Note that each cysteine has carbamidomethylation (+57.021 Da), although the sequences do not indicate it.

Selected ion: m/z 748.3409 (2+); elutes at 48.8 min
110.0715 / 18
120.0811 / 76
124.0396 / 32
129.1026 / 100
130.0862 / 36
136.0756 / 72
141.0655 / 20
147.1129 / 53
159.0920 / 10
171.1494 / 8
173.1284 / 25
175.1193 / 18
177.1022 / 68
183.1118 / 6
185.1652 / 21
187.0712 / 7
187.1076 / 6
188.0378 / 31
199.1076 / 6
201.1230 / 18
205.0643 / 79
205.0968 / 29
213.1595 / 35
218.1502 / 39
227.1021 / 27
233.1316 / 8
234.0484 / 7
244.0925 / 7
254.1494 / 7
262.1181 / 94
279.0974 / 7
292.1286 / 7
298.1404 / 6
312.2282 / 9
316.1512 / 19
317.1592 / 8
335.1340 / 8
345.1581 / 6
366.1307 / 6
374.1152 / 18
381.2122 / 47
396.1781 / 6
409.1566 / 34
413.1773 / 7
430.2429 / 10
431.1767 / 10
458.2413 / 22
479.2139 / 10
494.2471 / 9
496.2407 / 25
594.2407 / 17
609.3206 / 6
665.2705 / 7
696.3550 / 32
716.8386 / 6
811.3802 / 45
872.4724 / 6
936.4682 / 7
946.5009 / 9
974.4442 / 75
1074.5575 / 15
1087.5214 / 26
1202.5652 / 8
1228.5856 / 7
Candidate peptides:
- GFGM[Oxidation]IYDSLDYAK: 0.99
Theoretical neutral mass: 1494.6701 Da
Precursor error: -1.9 ppm
Backbone bonds with an ion: 11 of 12
From protein: Small ribosomal subunit protein eS24 (RPS24, P62847)
Location: 71-83
Species: Homo sapiens
Measured neutral mass: 1494.667 Da
Order not shown by the fragments: G1-F2
Assigned peaks:
110.0715 / 18 unassigned
120.0811 / 76 F immonium
124.0396 / 32 unassigned
129.1026 / 100 y1-H2O
130.0862 / 36 y1-NH3
136.0756 / 72 Y immonium
141.0655 / 20 unassigned
147.1129 / 53 y1
159.0920 / 10 unassigned
171.1494 / 8 unassigned
173.1284 / 25 unassigned
175.1193 / 18 unassigned
177.1022 / 68 a2
183.1118 / 6 unassigned
185.1652 / 21 unassigned
187.0712 / 7 unassigned
187.1076 / 6 unassigned
188.0378 / 31 unassigned
199.1076 / 6 unassigned
201.1230 / 18 y2-NH3
205.0643 / 79 internal GM[Oxidation]
205.0968 / 29 b2
213.1595 / 35 unassigned
218.1502 / 39 y2
227.1021 / 27 unassigned
233.1316 / 8 unassigned
234.0484 / 7 unassigned
244.0925 / 7 unassigned
254.1494 / 7 unassigned
262.1181 / 94 b3
279.0974 / 7 internal YD
292.1286 / 7 unassigned
298.1404 / 6 internal DSL-H2O
312.2282 / 9 unassigned
316.1512 / 19 internal DSL
317.1592 / 8 unassigned
335.1340 / 8 unassigned
345.1581 / 6 b4-CH4SO
366.1307 / 6 internal YDS
374.1152 / 18 unassigned
381.2122 / 47 y3
396.1781 / 6 unassigned
409.1566 / 34 b4
413.1773 / 7 unassigned
430.2429 / 10 unassigned
431.1767 / 10 internal DSLD
458.2413 / 22 b5-CH4SO
479.2139 / 10 y4-NH3
494.2471 / 9 unassigned
496.2407 / 25 y4
594.2407 / 17 unassigned
609.3206 / 6 y5
665.2705 / 7 unassigned
696.3550 / 32 y6
716.8386 / 6 unassigned
811.3802 / 45 y7
872.4724 / 6 unassigned
936.4682 / 7 unassigned
946.5009 / 9 unassigned
974.4442 / 75 y8
1074.5575 / 15 unassigned
1087.5214 / 26 y9
1202.5652 / 8 unassigned
1228.5856 / 7 unassigned

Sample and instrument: The biological source of the sample is Homo sapiens. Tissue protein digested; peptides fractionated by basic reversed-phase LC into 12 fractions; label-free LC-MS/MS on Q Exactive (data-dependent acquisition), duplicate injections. Experimental condition: material: lung tissue; clinical group: lung squamous cell carcinoma tumor; method: label-free LC-MS/MS, Q Exactive, basic reversed-phase fractionation; fraction: bRPLC fraction 02. Fragmentation mode: HCD.